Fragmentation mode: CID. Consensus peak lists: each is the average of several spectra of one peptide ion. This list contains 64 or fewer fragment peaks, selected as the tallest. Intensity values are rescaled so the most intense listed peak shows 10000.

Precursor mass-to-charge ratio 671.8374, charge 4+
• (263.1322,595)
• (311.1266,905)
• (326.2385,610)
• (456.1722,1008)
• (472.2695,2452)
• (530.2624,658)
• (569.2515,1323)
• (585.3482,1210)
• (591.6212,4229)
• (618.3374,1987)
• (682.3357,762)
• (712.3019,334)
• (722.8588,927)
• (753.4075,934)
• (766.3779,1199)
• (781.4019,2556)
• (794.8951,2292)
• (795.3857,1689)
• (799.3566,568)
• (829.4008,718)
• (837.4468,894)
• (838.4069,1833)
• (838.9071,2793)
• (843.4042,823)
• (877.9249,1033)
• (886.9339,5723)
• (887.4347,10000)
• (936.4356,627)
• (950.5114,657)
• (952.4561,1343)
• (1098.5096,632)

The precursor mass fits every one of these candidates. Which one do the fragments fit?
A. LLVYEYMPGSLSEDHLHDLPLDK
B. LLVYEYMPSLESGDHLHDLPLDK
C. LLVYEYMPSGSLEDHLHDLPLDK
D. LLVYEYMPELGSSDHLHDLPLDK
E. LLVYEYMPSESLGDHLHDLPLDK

LLVYEYMPSGSLEDHLHDLPLDK, labeled C. Matched b and y ion counts: 13 for A, 14 for B, 16 for C, 12 for D and 14 for E.

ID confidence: 99%
Interpreted peaks:
* 263.1322 = int. VY
* 326.2385 = b3
* 456.1722 = int. YEY
* 472.2695 = y4
* 530.2624 = y14 3+
* 585.3482 = y5
* 591.6212 = y16 3+
* 618.3374 = b5
* 722.8588 = y12 2+
* 753.4075 = a6
* 766.3779 = y13 2+
* 781.4019 = b6
* 794.8951 = y14 2+
* 795.3857 = y14 2+ isotope
* 829.4008 = y15-H2O 2+
* 837.4468 = y7
* 838.4069 = y15 2+
* 838.9071 = y15 2+ isotope
* 877.9249 = y16-H2O 2+
* 886.9339 = y16 2+
* 887.4347 = y16 2+ isotope
* 950.5114 = y8
* 952.4561 = y17 2+
* 1098.5096 = y19 2+